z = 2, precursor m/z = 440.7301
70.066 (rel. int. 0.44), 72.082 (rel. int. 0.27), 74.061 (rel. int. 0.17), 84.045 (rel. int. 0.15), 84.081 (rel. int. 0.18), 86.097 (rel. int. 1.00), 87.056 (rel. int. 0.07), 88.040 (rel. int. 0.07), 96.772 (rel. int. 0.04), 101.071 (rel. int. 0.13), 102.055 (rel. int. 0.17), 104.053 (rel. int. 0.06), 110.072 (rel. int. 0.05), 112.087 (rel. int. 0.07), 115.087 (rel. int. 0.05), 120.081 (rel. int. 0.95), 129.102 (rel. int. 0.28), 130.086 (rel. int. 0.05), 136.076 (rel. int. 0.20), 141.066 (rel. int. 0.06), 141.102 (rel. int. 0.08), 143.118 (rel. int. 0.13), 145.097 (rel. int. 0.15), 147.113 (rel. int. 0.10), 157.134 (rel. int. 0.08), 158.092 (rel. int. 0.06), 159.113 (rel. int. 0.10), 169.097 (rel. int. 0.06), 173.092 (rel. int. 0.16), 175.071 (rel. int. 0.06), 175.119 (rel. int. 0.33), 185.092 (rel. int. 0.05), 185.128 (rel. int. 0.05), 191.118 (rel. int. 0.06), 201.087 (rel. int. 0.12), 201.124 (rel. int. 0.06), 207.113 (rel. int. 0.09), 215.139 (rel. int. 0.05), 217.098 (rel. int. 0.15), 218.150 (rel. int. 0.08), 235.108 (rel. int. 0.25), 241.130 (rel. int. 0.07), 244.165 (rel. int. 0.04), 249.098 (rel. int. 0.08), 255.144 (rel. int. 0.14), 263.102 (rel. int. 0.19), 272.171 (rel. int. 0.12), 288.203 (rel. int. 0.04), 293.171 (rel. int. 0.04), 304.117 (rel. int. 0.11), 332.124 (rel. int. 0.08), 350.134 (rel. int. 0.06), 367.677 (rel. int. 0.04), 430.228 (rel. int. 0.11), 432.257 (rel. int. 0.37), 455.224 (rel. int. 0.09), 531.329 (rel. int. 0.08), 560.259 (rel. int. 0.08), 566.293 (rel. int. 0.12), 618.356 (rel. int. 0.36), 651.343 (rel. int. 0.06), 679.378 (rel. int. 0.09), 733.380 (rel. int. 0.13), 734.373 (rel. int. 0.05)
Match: FDSVGVTR
Est. probability: 99%
Modified residues: none | Molecular formula: C38H61N11O13 | Calculated monoisotopic mass: 879.4450 Da | Error: +0.7 ppm | Bonds covered: 5 of 7 | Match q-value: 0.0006 | Neutral mass: 879.446 Da
Matched peaks:
V immonium	72.082
T immonium	74.061
D immonium	88.040
R-NH3 immonium	112.087
F immonium	120.081
y1-NH3	158.092
y1	175.119
a2	235.108
b2	263.102
b3-H2O	332.124
b3	350.134
y4	432.257
y5	531.329
y6	618.356
y7	733.380

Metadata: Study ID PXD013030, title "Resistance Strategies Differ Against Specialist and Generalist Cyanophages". Conditions of this sample: organism: Synechococcus; treatment: cyanophage infection. The digest was prepared with trypsin. Fragmentation by HCD; spectra measured on Q Exactive.